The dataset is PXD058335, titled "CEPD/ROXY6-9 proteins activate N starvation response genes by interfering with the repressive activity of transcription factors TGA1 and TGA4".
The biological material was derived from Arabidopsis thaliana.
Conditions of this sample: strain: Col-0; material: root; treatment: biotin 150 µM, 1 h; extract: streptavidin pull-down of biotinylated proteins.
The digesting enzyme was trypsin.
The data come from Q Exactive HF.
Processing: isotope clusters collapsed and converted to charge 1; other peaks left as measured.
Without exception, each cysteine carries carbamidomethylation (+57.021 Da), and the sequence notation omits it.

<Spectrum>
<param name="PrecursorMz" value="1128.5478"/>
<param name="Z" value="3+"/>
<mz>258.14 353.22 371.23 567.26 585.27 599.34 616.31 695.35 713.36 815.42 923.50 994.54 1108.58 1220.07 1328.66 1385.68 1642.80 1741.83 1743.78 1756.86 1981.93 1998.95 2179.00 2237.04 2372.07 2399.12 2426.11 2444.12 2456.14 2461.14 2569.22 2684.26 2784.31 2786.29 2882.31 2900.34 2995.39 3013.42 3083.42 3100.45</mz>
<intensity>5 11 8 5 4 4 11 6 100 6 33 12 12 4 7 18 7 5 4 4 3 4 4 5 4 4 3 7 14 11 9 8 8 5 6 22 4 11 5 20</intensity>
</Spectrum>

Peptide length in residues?
32 residues in total.

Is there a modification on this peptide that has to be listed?
The answer is no.

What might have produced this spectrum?
LGISLDTDLGYGHNSVNNQGGYNAPLPPGWEK [secure, 99%]

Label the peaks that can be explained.
y2-18 at 258.14, b4-18 at 353.22, b4 at 371.23, int(PPGWE) at 567.26, b6 at 599.34, y5 at 616.31, y6-18 at 695.35, y6 at 713.36, b8 at 815.42, y8 at 923.50, y9 at 994.54, y10 at 1108.58, y23-17^2+ at 1220.07, y12 at 1328.66, y13 at 1385.68, b16 at 1642.80, y16 at 1741.83, b17 at 1756.86, b19-17 at 1981.93, b19 at 1998.95, y20 at 2179.00, b23-18 at 2372.07, y22 at 2399.12, b24-17 at 2444.12, y23 at 2456.14, b24 at 2461.14, y24 at 2569.22, y25 at 2684.26, y27-18 at 2882.31, y27 at 2900.34, y28-18 at 2995.39, y28 at 3013.42, y29-17 at 3083.42, y29 at 3100.45